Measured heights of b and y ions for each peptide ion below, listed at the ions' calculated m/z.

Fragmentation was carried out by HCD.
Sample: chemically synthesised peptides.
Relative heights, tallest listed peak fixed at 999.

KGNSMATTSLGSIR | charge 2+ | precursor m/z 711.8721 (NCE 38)
175.119=519 "y1"
186.124=120 "b2"
288.203=50 "y2"
300.167=100 "b3"
375.235=30 "y3"
387.199=40 "b4"
432.257=140 "y4"
518.239=40 "b5"
545.341=160 "y5"
589.276=40 "b6"
632.373=250 "y6"
733.420=350 "y7"
834.468=699 "y8"
905.505=999 "y9"
1036.546=470 "y10"
1123.578=380 "y11"
1237.620=140 "y12"
1294.642=609 "y13"

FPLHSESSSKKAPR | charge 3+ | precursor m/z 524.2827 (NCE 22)
236.156=45 "y4 2+"
245.128=272 "b2"
272.172=30 "y2"
343.209=106 "y3"
358.213=106 "b3"
430.751=333 "y8 2+"
471.304=106 "y4"
495.271=227 "b4"
538.788=530 "y10 2+"
550.772=121 "b10 2+"
607.318=787 "y11 2+"
614.820=106 "b11 2+"
663.860=999 "y12 2+"
711.346=136 "b6"
712.386=242 "y13 2+"
972.442=45 "b9"
1100.537=45 "b10"

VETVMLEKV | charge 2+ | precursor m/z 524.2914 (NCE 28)
118.086=70 "y1"
229.118=709 "b2"
246.181=200 "y2"
330.166=140 "b3"
375.224=120 "y3"
429.234=20 "b4"
465.752=30 "b8 2+"
488.308=160 "y4"
619.348=380 "y5"
718.417=150 "y6"
802.401=30 "b7"
819.464=999 "y7"
930.496=110 "b8"
948.507=290 "y8"

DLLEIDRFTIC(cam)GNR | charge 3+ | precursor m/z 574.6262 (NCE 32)
175.119=30 "y1"
229.118=290 "b2"
342.202=50 "b3"
346.183=30 "y3"
471.245=20 "b4"
506.214=130 "y4"
512.261=160 "y8 2+"
569.775=140 "y9 2+"
619.298=70 "y5"
626.317=549 "y10 2+"
690.838=919 "y11 2+"
720.346=40 "y6"
747.380=999 "y12 2+"
867.414=40 "y7"
1103.573=20 "b9"